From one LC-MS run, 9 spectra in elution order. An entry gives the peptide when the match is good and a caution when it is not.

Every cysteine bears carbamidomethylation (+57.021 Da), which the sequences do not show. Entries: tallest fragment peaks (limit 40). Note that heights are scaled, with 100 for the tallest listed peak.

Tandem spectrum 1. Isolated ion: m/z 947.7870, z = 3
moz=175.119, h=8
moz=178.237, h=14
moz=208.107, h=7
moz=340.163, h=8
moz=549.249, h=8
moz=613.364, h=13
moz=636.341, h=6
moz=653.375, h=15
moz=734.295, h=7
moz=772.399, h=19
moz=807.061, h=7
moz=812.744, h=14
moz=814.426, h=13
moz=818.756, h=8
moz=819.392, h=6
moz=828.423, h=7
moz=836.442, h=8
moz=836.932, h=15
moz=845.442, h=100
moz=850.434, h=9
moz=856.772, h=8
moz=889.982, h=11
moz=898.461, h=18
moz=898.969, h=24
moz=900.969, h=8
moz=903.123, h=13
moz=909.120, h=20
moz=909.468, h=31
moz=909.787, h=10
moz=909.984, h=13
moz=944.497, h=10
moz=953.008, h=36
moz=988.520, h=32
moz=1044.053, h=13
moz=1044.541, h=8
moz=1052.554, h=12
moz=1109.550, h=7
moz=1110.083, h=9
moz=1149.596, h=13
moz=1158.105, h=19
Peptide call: ASGGSS(+79.97)PNQASKPSASLSSHNRPPVQGR
Match confidence: 60%
Runners-up: AS(+79.97)GGSSPNQASKPSASLSSHNRPPVQGR (15%); ASGGS(+79.97)SPNQASKPSASLSSHNRPPVQGR (15%)
Localization is not certain.
Protein match: Synapsin-3 (Syn3, Q8JZP2) | Location: 489-516 | Species: Mus musculus
Annotated peaks for the leading candidate: 175.119: y(1), 340.163: internal PNQ, 636.341: y(6)-NH3, 653.375: y(6), 836.442: y(16)-H2O(2+), 836.932: y(16)-NH3(2+), 845.442: y(16)(2+), 900.969: y(17)-NH3(2+), 944.497: y(18)-NH3(2+), 953.008: y(18)(2+), 988.520: y(19)(2+), 1044.053: y(20)-NH3(2+), 1052.554: y(20)(2+), 1149.596: y(22)-NH3(2+), 1158.105: y(22)(2+)

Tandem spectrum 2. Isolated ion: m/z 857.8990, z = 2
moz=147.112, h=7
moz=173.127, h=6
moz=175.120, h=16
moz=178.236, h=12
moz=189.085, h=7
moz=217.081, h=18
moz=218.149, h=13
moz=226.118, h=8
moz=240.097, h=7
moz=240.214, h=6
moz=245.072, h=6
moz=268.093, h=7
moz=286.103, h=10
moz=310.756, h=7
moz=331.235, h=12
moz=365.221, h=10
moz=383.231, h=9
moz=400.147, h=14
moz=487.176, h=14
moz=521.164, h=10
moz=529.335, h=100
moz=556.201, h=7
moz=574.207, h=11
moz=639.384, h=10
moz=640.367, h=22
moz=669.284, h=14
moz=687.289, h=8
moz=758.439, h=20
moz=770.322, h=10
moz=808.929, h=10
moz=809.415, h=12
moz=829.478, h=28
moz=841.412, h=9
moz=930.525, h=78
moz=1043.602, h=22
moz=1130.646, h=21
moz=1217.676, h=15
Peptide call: SES(+79.97)NSSITATQPTLAK
Match confidence: 95%
Runners-up: none found
Precursor error: +0.7 ppm | Matched intensity: 75% | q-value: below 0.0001 | Protein match: Dystonin (Dst, Q91ZU6) | Location: 7184-7199 | Species: Mus musculus | Order not fixed by the main ion series: S1-E2, S3-N4, T10-Q11, P12-T13
Annotated peaks: 147.112: y(1), 189.085: a(2), 217.081: b(2), 218.149: y(2), 226.118: internal QP, 286.103: b(3)-H3PO4, 331.235: y(3), 383.231: internal PTLA, 400.147: b(4)-H3PO4, 487.176: b(5)-H3PO4, 529.335: y(5), 574.207: b(6)-H3PO4, 639.384: y(6)-H2O, 640.367: y(6)-NH3, 687.289: b(7)-H3PO4, 758.439: y(7), 829.478: y(8), 930.525: y(9), 1043.602: y(10), 1130.646: y(11), 1217.676: y(12)

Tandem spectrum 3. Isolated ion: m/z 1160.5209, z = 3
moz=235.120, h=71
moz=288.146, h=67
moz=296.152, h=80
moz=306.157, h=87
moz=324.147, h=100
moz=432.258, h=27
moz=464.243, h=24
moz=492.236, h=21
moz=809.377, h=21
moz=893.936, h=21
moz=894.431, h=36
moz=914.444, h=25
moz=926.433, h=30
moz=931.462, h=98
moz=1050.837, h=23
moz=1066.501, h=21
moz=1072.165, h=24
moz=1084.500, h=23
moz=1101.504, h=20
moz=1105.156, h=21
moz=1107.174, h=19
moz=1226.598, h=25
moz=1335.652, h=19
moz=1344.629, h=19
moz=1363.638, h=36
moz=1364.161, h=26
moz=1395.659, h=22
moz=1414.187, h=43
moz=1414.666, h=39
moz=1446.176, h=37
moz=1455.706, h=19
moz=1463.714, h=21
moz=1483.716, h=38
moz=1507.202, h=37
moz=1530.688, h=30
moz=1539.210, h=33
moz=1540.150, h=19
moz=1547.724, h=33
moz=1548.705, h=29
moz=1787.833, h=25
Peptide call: APHWTSASLTEAAAHPHS(+79.97)PEM(+15.99)KDQGGAGEGLSR
Match confidence: 30%
Runners-up: APHWTS(+79.97)ASLTEAAAHPHSPEM(+15.99)KDQGGAGEGLSR (15%); APHWTSAS(+79.97)LTEAAAHPHSPEM(+15.99)KDQGGAGEGLSR (10%); APHWTSASLT(+79.97)EAAAHPHSPEM(+15.99)KDQGGAGEGLSR (5%)
Localization is not certain.
Annotated peaks for the leading candidate: 288.146: b(3)-H2O, 306.157: b(3), 432.258: y(4), 464.243: a(4), 492.236: b(4), 914.444: y(10)-NH3, 931.462: y(10), 1483.716: y(15)-CH4SO, 1530.688: y(15)-NH3, 1547.724: y(15)

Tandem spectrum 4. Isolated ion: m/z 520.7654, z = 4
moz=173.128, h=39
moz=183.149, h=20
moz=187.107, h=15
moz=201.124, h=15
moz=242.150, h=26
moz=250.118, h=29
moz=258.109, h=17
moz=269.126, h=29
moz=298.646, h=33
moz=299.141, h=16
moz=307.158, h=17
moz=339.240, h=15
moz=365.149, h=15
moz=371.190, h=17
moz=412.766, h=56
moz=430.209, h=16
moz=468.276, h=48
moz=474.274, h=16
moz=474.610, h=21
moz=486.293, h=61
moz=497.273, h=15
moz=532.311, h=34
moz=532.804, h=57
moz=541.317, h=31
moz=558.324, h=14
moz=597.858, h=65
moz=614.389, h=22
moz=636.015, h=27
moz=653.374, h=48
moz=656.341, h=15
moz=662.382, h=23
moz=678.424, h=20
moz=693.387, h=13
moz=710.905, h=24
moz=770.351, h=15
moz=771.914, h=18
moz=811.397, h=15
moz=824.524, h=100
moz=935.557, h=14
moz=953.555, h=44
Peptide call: NYKSS(+79.97)PEIQEPIKPLEK
Match confidence: 70%
Runners-up: NYKS(+79.97)SPEIQEPIKPLEK (15%); NY(+79.97)KSSPEIQEPIKPLEK (10%)
Localization is not certain.
Protein match: RAB11-binding protein RELCH (Relch, Q148V7) | Location: 240-256 | Species: Mus musculus
Annotated peaks for the leading candidate: 242.150: internal IQ, 250.118: a(2), 258.109: internal QE, 339.240: internal PIK, 412.766: y(7)(2+), 474.274: y(12)(3+), 474.610: y(12)(3+) M+1, 486.293: y(4), 532.311: y(9)-H2O(2+), 532.804: y(9)-NH3(2+), 541.317: y(9)(2+), 597.858: y(10)(2+), 614.389: y(5), 653.374: y(11)-H2O(2+), 662.382: y(11)(2+), 678.424: internal PIKPLE, 710.905: y(12)(2+), 824.524: y(7), 935.557: y(8)-H2O

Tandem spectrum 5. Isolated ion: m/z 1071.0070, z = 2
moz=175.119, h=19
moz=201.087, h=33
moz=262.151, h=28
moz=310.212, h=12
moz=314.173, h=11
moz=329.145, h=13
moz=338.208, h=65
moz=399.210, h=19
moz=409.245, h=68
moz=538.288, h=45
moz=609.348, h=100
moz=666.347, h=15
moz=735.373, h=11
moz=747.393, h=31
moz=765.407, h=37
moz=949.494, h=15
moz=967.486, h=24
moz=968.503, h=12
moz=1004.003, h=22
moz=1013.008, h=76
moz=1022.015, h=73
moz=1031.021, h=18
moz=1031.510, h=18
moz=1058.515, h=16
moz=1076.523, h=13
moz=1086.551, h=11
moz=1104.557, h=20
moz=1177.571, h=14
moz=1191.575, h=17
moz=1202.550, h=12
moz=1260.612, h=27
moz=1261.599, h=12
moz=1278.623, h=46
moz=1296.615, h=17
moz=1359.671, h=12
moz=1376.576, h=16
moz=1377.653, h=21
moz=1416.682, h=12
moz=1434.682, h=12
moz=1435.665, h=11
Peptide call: (-17.03)-QLLAEQVSSHTTSS(+79.97)PLHSR
Match confidence: 45%
Runners-up: (-17.03)-QLLAEQVSSHTT(+79.97)SSPLHSR (30%); (-17.03)-QLLAEQVSSHT(+79.97)TSSPLHSR (20%)
Localization is not certain.
Protein match: Syntaxin-16 (Stx16, Q8BVI5) | Location: 22-40 | Species: Mus musculus
Annotated peaks for the leading candidate: 175.119: y(1), 201.087: internal AE, 262.151: y(2), 310.212: a(3), 314.173: internal LAE, 329.145: internal AEQ, 338.208: b(3), 399.210: y(3), 409.245: b(4), 538.288: b(5), 609.348: y(5), 666.347: b(6), 747.393: b(7)-H2O, 765.407: b(7), 967.486: y(9)-H3PO4, 1022.015: p-H3PO4(2+), 1058.515: b(10)-H2O, 1076.523: b(10), 1104.557: y(10)-H3PO4, 1177.571: b(11), 1191.575: y(11)-H3PO4, 1260.612: b(12)-H2O, 1261.599: b(12)-NH3, 1278.623: b(12), 1434.682: b(14)-H3PO4

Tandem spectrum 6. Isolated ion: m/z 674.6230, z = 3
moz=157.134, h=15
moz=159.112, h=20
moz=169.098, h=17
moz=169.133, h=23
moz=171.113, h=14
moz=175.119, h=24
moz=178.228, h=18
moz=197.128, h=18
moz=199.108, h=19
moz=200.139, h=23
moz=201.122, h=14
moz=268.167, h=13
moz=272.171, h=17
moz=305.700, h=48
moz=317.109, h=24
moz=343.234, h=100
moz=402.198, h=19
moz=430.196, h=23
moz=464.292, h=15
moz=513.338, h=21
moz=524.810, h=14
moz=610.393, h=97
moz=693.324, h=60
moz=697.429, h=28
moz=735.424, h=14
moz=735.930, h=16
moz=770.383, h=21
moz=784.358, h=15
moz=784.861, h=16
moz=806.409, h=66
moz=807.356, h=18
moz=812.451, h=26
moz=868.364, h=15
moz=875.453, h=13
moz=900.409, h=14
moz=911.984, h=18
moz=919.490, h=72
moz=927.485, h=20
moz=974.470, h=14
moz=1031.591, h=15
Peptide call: AKFS(+79.97)IGS(+79.97)DEDDSPGLPVK
Match confidence: 90%
Runners-up: none found
Precursor error: +2.0 ppm | Matched intensity: 37% | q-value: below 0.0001 | Protein match: Anion exchange protein 3 (Slc4a3, P16283) | Location: 164-181 | Species: Mus musculus | Order not fixed by the main ion series: A1-K2, F3-E9, G14-L15, P16-K18
Annotated peaks: 200.139: b(2), 268.167: internal PGL, 305.700: y(6)(2+), 343.234: y(3), 513.338: y(5), 610.393: y(6), 697.429: y(7), 812.451: y(8), 868.364: b(8)-H3PO4, 927.485: y(9)

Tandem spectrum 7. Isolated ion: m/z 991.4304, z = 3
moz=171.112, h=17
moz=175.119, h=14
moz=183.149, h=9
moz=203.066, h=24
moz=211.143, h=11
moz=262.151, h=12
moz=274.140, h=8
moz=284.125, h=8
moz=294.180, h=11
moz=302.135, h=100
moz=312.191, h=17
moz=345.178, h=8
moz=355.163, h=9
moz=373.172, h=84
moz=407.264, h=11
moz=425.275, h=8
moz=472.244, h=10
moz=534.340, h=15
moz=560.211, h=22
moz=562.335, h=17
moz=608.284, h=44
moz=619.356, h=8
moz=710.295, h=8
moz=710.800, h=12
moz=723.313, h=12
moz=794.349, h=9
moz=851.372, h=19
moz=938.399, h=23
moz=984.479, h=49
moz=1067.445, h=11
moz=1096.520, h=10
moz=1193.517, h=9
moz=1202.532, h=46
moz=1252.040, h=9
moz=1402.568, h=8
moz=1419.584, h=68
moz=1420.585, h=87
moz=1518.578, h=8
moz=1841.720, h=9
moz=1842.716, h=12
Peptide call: SDVAVPLTLHGYSDPGS(+79.97)EESGADCSVSR
Match confidence: 95%
Runners-up: none found
Precursor error: +5.1 ppm | Matched intensity: 79% | Protein match: MAP6 domain-containing protein 1 (Map6d1, Q14BB9) | Location: 22-49 | Species: Mus musculus | Order not fixed by the main ion series: S1-D2, P6-E18, C24-V26
Annotated peaks: 171.112: internal VA, 175.119: y(1), 183.149: internal PL-CO, 203.066: b(2), 211.143: internal PL, 262.151: y(2), 274.140: a(3), 284.125: b(3)-H2O, 294.180: internal PLT-H2O, 302.135: b(3), 312.191: internal PLT, 345.178: a(4), 355.163: b(4)-H2O, 373.172: b(4), 425.275: internal PLTL, 472.244: b(5), 562.335: internal PLTLH, 608.284: y(5), 619.356: internal PLTLHG, 710.295: y(14)-H3PO4(2+), 710.800: y(14)-H3PO4(2+) M+1, 723.313: y(6), 794.349: y(7), 851.372: y(8), 938.399: y(9), 1067.445: y(10), 1419.584: y(14)-H3PO4, 1420.585: y(14)-H3PO4 M+1, 1841.720: y(18)-H3PO4, 1842.716: y(18)-H3PO4 M+1

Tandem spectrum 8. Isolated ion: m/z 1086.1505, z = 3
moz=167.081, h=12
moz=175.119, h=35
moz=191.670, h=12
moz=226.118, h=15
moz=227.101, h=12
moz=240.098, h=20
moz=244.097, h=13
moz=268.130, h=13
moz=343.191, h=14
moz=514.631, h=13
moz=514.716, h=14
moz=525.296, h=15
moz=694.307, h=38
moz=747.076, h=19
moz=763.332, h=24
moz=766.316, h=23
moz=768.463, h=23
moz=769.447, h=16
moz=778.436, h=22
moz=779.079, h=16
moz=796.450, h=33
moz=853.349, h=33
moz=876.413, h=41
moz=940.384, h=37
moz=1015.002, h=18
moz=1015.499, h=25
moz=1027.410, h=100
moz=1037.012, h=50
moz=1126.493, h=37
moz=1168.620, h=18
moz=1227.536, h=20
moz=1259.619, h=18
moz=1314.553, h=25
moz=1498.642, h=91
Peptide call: RWS(+79.97)LASLPSSGYGTNTPSSTVSSSCSSQER
Match confidence: 90%
Runners-up: none found
Precursor error: +4.8 ppm | Matched intensity: 62% | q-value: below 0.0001 | Protein match: Microtubule-associated serine/threonine-protein kinase 1 (Mast1, Q9R1L5) | Location: 88-117 | Species: Mus musculus | Order not fixed by the main ion series: R1-W2, S3-A5, S6-T16, P17-S18, C25-E29
Annotated peaks: 175.119: y(1), 343.191: b(2), 525.296: b(4)-H3PO4, 694.307: b(5), 763.332: b(6)-H2O, 766.316: y(6), 796.450: b(7)-H3PO4, 853.349: y(7), 876.413: b(7)-H2O, 940.384: y(8), 1027.410: y(9), 1126.493: y(10), 1227.536: y(11), 1314.553: y(12), 1498.642: y(14)

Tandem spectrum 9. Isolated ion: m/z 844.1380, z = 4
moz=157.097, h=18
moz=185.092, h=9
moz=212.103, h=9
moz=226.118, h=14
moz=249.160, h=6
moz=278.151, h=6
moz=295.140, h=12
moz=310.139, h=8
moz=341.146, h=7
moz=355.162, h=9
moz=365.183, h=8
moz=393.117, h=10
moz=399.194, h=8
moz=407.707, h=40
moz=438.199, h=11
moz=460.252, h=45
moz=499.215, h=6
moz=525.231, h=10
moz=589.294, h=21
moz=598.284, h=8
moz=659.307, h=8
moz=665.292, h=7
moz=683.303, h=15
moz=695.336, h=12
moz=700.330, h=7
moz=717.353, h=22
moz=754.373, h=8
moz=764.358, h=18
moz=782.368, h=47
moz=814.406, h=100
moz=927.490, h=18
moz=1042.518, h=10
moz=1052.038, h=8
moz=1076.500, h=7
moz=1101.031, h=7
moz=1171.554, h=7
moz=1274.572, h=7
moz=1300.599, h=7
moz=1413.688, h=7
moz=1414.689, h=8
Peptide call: SPPDQSAVPNT(+79.97)PPST(+79.97)PVKLEEDLPQEPTSR
Match confidence: 45%
Runners-up: SPPDQSAVPNT(+79.97)PPS(+79.97)TPVKLEEDLPQEPTSR (20%); SPPDQSAVPNTPPS(+79.97)T(+79.97)PVKLEEDLPQEPTSR (20%)
Localization is not certain.
Protein match: Alpha-adducin (Add1, Q9QYC0) | Location: 600-629 | Species: Mus musculus
Annotated peaks for the leading candidate: 157.097: a(2), 185.092: b(2), 212.103: internal PN, 226.118: internal PQ, 310.139: internal PPD, 341.146: internal PDQ, 355.162: internal PQE, 393.117: internal PNT(+79.97), 399.194: y(7)-NH3(2+), 407.707: y(7)(2+), 438.199: internal PPDQ, 460.252: y(4), 499.215: internal PDQSA, 525.231: b(5), 589.294: y(5), 598.284: internal PDQSAV, 665.292: b(7)-H2O, 683.303: b(7), 700.330: y(6)-NH3, 717.353: y(6), 754.373: a(8), 764.358: b(8)-H2O, 782.368: b(8), 814.406: y(7), 927.490: y(8), 1042.518: y(9), 1076.500: b(11)-H3PO4, 1171.554: y(10), 1300.599: y(11), 1413.688: y(12), 1414.689: y(12) M+1

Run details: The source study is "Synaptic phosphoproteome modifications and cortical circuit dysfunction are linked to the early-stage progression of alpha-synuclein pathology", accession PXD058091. The sample was prepared from Mus musculus. The digesting enzyme was trypsin. Mass spectrometer: Orbitrap Fusion Lumos. Fragmentation method: HCD.